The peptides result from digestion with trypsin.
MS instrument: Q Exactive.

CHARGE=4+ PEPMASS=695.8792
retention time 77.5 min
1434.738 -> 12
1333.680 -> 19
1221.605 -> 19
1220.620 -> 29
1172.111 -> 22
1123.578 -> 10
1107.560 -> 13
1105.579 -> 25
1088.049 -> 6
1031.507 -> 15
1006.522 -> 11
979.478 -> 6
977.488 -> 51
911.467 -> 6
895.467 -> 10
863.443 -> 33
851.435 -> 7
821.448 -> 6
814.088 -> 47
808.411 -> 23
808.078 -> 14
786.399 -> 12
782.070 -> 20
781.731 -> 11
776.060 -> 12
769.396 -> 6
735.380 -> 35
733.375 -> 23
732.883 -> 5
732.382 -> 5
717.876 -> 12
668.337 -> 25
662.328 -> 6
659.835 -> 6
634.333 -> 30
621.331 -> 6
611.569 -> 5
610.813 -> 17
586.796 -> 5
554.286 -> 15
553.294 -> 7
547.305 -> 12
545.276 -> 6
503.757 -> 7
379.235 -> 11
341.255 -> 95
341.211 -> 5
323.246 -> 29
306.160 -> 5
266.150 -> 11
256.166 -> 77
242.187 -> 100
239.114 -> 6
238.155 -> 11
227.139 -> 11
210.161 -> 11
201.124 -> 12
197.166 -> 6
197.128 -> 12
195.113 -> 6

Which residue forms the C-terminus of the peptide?
Arginine [R].

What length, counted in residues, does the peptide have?
Number of residues: 24.

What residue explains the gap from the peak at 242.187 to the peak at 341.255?
The match is valine (V): gap 99.068, residue mass 99.068.

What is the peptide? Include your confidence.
{"LKVPPAINQFTHTLDKNQTSQLMR": "99%"}

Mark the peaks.
242.187 is b2, 341.255 is b3, 977.488 is y8, 814.088 is y21^3+, 735.380 is y6, 863.443 is y7, 634.333 is y5, 1220.620 is y10, 323.246 is b3-18, 1105.579 is y9, 1172.111 is y20^2+, 782.070 is y20^3+ M+1, 1333.680 is y11, 610.813 is y10^2+, 1031.507 is y17^2+, 1434.738 is y12, 717.876 is y12^2+, 547.305 is y4, 197.128 is internal VP, 786.399 is y13^2+, 379.235 is internal PPAI, 781.731 is y20^3+, 266.150 is internal PPA, 1123.578 is y19^2+, 553.294 is y9^2+, 195.113 is internal PP, 239.114 is internal TH, 1088.049 is y18^2+, 306.160 is y2

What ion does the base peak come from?
m/z 242.187 is b2: the first 2 residues (LK), charge 1+.

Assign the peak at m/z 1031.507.
m/z 1031.507 is y17^2+: the last 17 residues (NQFTHTLDKNQTSQLMR), charge 2+.

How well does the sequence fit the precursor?
Calculated m/z 695.8774 implies an error of +2.6 ppm.